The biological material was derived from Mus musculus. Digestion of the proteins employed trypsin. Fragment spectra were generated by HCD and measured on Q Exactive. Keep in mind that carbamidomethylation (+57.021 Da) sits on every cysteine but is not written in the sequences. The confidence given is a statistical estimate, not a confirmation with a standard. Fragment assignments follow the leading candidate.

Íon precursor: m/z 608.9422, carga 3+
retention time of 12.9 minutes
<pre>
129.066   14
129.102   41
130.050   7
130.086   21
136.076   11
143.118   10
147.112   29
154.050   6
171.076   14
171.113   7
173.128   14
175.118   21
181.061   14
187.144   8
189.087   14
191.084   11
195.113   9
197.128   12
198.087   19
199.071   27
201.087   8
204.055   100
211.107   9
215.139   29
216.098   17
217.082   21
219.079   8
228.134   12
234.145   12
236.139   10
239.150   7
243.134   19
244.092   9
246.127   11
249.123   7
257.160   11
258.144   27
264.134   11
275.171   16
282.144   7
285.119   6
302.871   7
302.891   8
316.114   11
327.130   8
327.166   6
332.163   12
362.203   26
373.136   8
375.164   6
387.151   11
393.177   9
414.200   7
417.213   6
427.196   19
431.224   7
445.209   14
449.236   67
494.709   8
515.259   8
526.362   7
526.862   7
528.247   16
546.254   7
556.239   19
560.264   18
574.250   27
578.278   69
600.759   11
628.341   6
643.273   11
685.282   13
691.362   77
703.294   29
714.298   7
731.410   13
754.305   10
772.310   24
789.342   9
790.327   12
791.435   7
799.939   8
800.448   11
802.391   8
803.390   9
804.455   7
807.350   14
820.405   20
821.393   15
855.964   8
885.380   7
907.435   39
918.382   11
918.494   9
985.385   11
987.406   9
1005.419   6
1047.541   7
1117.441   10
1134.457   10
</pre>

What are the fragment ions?
147.112 y1 +K | 275.171 y2 +Q | 362.203 y3 +S | 449.236 y4 +S | 578.278 y5 +E | 691.362 y6 +L | 820.405 y7 +E | 907.435 y8 +S | 282.144 b2 +[Gln->pyro-Glu]-QK[Acetyl] | 445.209 b3 +Y | 574.250 b4 +E | 703.294 b5 +E | 790.327 b6 +S | 918.382 b7 +Q | 1005.419 b8 +S | 1134.457 b9 +E | 129.102 y1-H2O | 130.086 y1-NH3 | 257.160 y2-H2O | 258.144 y2-NH3 | 431.224 y4-H2O | 560.264 y5-H2O | 802.391 y7-H2O | 264.134 b2-H2O | 427.196 b3-H2O | 556.239 b4-H2O | 685.282 b5-H2O | 772.310 b6-H2O | 387.151 b6-NH3^2+ | 987.406 b8-H2O | 1117.441 b9-NH3 | 417.213 a3 | 546.254 a4 | 189.087 internal-ES-CO | 198.087 internal-SQ-H2O | 199.071 internal-ES-H2O | 215.139 internal-EL-CO | 216.098 internal-SQ | 217.082 internal-ES | 243.134 internal-EL | 136.076 imm Y | 143.118 imm K(ac)

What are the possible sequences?
[Gln->pyro-Glu]-QK[Acetyl]YEESQSELESSQK
Posterior probability: 0.99
Other candidates: none in contention

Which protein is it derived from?
Myosin-6 (Myh6, Q02566), residues 1460 to 1474; the same sequence is also encoded elsewhere (other genes: 1).

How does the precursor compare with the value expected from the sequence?
A theoretical m/z of 608.9426 puts the error at -0.7 ppm.

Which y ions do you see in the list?
y1, y2, y3, y4, y5, y6, y7 and y8.